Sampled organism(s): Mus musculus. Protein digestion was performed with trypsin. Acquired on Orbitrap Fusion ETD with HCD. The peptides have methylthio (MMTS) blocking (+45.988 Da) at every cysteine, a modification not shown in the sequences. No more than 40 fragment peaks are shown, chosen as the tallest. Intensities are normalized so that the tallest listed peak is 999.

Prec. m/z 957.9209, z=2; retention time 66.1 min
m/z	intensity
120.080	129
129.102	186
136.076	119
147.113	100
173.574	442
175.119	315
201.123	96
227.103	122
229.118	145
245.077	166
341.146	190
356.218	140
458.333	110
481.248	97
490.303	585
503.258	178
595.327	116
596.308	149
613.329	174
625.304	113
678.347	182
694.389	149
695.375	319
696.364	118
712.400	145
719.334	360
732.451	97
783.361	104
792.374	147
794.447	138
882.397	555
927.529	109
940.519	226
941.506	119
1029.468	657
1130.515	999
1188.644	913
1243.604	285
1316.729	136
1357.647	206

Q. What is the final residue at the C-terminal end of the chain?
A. Residue: arginine (R).

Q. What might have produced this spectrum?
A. DESPENLTFYSENVDR (confident)

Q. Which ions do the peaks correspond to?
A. y(1) (175.119), y(4) (503.258), y(6) (719.334), y(7) (882.397), y(8) (1029.468), y(9) (1130.515), y(10) (1243.604), y(11) (1357.647), y(13)++ (792.374), b(2) (245.077), y(13)-H2O++ (783.361), internal-PE (227.103), internal-PEN (341.146), F immonium (120.080), Y immonium (136.076)

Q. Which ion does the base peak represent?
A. The ion observed at m/z 1130.515 is y(9). It represents the last 9 residues (TFYSENVDR), charge 1+.

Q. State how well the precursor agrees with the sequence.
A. m/z calculated: 957.9212. Resulting error: -0.3 ppm.